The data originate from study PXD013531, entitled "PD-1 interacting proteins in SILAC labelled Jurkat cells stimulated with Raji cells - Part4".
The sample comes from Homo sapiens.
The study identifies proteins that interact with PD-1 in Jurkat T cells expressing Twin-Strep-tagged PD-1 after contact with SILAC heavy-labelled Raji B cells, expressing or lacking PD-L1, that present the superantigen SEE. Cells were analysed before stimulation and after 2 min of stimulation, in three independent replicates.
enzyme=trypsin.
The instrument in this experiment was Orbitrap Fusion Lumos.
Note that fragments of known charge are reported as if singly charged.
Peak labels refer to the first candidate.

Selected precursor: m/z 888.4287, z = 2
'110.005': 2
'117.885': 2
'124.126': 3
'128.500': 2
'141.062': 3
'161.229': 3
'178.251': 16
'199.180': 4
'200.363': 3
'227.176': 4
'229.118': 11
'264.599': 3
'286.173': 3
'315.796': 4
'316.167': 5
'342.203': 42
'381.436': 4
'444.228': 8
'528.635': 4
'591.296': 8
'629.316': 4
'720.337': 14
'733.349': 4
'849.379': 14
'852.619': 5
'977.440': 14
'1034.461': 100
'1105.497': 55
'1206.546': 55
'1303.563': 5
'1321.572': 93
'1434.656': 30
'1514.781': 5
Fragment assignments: 316.167 y2 | 444.228 y4 | 591.296 y5 | 720.337 y6 | 849.379 y7 | 977.440 y8 | 1034.461 y9 | 1105.497 y10 | 1206.546 y11 | 1321.572 y12 | 1434.656 y13 | 229.118 b2 | 342.203 b3 | 1303.563 y12-H2O | 199.180 internal-IL-CO | 227.176 internal-IL
Top hit: LDILDTAGQEEFGAMR[+10.0083]
Confidence: high, 99%
Monoisotopic mass: 1774.8435 Da; Intensity explained: 87%; Bond coverage: 12 of 15; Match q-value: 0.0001; Neutral mass: 1774.843 Da; Residues whose order the peaks leave open: L1-D2, G13-A14, M15-R16